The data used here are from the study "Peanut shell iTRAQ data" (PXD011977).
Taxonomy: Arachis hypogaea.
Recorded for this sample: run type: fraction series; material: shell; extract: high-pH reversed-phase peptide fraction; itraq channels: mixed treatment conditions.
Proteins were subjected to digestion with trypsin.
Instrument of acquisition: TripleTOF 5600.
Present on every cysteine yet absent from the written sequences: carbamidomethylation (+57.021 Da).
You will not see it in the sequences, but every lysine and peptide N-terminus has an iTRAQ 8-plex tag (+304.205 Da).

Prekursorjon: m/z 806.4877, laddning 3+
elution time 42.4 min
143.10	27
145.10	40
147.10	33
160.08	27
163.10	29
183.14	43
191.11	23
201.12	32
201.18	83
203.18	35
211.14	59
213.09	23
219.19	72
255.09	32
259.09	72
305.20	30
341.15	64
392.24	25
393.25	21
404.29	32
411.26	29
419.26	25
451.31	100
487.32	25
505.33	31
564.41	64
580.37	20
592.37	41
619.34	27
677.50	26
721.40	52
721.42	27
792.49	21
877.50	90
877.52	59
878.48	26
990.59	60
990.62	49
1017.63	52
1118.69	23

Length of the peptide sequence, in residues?
Peptide length = 17 residues.

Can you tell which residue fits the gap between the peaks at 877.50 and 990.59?
The peaks are 113.09 apart, matching leucine or isoleucine (L/I) with residue mass 113.08.

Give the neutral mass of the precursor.
Take the m/z, subtract 1.00728, multiply what remains by 3, and you get 2416.441 Da.

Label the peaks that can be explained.
y1: 451.31
b2-H2O: 487.32
b2: 505.33
y2: 564.41
b3: 592.37
y3: 677.50
b4: 721.40
b6: 877.50
b7: 990.59
y6: 1017.63
y7: 1118.69

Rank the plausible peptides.
SLSEVGLPLVTPDQIIK
Certainty: confident, 99%
Competing matches: -

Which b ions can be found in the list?
b2, b3, b4, b6 and b7.

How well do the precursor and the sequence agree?
Expected m/z 806.4874; deviation +0.4 ppm.

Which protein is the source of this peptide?
CBS domain-containing protein (Ahy_B01g054285, A0A445ATP7), residues 255 to 271 (not unique: other genes encoding it, 1).